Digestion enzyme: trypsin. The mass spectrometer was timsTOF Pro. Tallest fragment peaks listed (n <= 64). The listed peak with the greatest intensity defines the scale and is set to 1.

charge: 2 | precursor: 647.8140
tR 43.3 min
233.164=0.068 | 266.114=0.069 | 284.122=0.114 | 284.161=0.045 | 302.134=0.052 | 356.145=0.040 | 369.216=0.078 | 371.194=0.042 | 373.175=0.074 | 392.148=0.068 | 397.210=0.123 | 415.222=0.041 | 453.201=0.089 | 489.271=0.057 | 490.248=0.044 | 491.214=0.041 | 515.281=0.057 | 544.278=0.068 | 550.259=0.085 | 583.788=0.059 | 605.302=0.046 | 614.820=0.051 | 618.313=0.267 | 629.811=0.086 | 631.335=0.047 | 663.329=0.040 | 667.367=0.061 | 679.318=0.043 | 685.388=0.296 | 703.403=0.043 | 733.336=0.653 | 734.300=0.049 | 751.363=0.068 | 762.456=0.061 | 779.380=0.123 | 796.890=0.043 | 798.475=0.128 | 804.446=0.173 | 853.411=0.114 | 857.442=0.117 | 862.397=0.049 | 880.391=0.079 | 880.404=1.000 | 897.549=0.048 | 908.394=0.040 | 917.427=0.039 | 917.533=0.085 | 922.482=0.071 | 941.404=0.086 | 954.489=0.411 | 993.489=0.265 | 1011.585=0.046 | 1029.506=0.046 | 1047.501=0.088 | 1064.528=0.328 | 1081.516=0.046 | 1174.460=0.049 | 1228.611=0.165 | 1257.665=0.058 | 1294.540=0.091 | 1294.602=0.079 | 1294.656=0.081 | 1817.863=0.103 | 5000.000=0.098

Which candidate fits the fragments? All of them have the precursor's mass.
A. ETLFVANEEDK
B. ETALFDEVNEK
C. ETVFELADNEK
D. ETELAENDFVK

Select B (ETALFDEVNEK).

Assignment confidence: 99%
Peak assignments:
m/z 284.122: b3-H2O
m/z 302.134: b3
m/z 373.175: y3-NH3
m/z 392.148: int FDE
m/z 397.210: b4-H2O
m/z 415.222: b4
m/z 489.271: y4
m/z 491.214: int FDEV
m/z 544.278: b5-H2O
m/z 618.313: y5
m/z 733.336: y6
m/z 862.397: y7-H2O
m/z 880.404: y7
m/z 993.489: y8
m/z 1047.501: y9-NH3
m/z 1064.528: y9